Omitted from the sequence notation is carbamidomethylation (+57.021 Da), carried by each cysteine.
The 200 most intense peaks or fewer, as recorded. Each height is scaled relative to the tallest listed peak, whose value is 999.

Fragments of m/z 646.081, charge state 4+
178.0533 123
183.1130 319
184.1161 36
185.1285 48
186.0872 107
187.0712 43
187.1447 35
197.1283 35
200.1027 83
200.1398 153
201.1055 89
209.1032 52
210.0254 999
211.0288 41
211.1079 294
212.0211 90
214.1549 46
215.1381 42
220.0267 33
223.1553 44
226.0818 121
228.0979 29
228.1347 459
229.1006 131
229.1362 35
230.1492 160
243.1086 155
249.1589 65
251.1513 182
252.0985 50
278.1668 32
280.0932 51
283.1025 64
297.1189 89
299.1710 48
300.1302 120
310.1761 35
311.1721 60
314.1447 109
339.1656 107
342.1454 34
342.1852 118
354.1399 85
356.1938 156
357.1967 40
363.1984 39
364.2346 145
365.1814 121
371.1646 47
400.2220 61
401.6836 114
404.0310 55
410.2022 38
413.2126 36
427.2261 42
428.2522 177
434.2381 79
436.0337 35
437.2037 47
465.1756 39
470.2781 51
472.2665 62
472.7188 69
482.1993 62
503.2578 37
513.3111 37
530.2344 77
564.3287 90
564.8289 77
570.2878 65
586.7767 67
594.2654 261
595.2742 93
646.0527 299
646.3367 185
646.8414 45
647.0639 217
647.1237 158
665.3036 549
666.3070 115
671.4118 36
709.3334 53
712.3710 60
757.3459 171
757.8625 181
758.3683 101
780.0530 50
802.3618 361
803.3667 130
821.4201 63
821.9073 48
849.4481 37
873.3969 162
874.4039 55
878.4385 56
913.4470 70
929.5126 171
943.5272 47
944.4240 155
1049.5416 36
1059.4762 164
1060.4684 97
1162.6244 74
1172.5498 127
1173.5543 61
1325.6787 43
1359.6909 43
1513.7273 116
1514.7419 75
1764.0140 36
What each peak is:
- 200.1398: a2+
- 211.1079: b2-NH3+
- 228.1347: b2+
- 229.1362: b2+ 13C
- 243.1086: ANG internal
- 299.1710: GQL internal
- 300.1302: NGQ internal
- 314.1447: NQA internal
- 339.1656: b3-NH3+
- 342.1852: PML internal
- 356.1938: b3+
- 357.1967: KPM internal
- 363.1984: y3+
- 371.1646: QANG internal
- 400.2220: GQLT internal
- 401.6836: y7++
- 410.2022: b4-NH3+
- 413.2126: NGQL internal
- 427.2261: b4+
- 434.2381: y4+
- 437.2037: y8++
- 470.2781: KPML internal
- 472.7188: y9++
- 530.2344: y10++
- 586.7767: y11++
- 594.2654: y5+
- 595.2742: y5+ 13C
- 665.3036: y6+
- 666.3070: y6+ 13C
- 709.3334: b7-NH3+
- 802.3618: y7+
- 803.3667: y7+ 13C
- 821.4201: y15++
- 873.3969: y8+
- 874.4039: y8+ 13C
- 944.4240: y9+
- 1059.4762: y10+
- 1172.5498: y11+
- 1173.5543: y11+ 13C
- 1513.7273: y14+
- 1514.7419: y14+ 13C
Candidate sequences:
1. LNQANGQLTKPMLLDAAHACATSR - confident
PTMs: only the fixed ones; Chemical formula: C107H181N35O35S2; Theoretical neutral mass: 2580.2901 Da; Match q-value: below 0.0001; Source protein: Uncharacterized protein (LtaPh_2716000, A0A640KLB1); Position in protein: 143-166; Protein's organism: Leishmania tarentolae

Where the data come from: The study covers Leishmania tarentolae and Trypanosoma cruzi cruzi. Enzymatic digestion was performed using trypsin. Setup: Q Exactive, HCD.